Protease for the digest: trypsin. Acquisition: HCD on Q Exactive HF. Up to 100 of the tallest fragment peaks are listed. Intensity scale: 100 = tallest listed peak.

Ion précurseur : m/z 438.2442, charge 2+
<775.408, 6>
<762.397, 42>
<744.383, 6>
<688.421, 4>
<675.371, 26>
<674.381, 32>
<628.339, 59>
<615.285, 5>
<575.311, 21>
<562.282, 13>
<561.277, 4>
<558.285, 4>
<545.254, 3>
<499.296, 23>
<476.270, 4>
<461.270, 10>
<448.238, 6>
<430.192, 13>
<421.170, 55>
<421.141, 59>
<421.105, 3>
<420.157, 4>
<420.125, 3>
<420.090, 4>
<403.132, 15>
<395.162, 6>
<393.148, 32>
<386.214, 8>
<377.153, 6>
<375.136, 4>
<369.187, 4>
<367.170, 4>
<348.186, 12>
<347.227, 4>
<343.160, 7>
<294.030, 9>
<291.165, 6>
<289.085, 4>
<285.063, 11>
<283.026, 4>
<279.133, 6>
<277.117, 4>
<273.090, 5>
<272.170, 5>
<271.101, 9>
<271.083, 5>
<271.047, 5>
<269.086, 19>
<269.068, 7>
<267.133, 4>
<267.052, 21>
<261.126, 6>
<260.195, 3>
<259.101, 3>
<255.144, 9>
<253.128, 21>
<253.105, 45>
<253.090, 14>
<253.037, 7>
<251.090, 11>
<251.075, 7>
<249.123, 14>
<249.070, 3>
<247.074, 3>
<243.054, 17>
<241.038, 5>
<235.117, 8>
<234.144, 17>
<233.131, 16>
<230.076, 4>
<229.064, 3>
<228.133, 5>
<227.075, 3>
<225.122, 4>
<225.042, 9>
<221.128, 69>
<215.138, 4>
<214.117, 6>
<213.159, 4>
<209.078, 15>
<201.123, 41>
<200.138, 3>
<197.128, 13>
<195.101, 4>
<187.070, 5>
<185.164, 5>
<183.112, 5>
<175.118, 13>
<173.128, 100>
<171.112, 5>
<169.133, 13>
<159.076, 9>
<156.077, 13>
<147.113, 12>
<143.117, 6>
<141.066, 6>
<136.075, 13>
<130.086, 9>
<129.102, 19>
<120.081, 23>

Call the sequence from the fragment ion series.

Precursor record: m/z 438.2442 | charge 2+ | neutral mass 874.474 Da.

y ions in order from the C-terminus, measured from water plus a proton (19.018):
y1 147.113: +128.095 = K
y2 234.144: +87.031 = S
y4 448.238: +214.094 = possibly D + V (order not shown)
y5 562.282: +114.044 = N
y6 675.371: +113.089 = L/I
y7 762.397: +87.026 = S
Remainder from the last y ion to MH+: 113.08 = L/I

These singly charged ions give only part of the sequence: LSLN[214.094 Da]SK. Each L may be isoleucine.

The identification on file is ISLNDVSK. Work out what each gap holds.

The gap of 214.094 is DV, calculated 214.095.
The peptide's calculated mass is 874.476 Da.

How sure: firm, 99%
Fragment assignments: {"173.128": "a2", "762.397": "y7", "201.123": "b2", "675.371": "y6", "129.102": "y1-H2O", "234.144": "y2", "430.192": "SLND internal", "562.282": "y5", "147.113": "y1", "130.086": "y1-NH3", "343.160": "LND internal", "744.383": "y7-H2O", "448.238": "y4", "183.112": "b2-H2O", "545.254": "y5-NH3"}
Another precursor seems to contribute: TFEINPR [z=2] - y1 175.118, b2 249.123, y2 272.170, y3 386.214, y4 499.296, y5 628.339, y6 775.408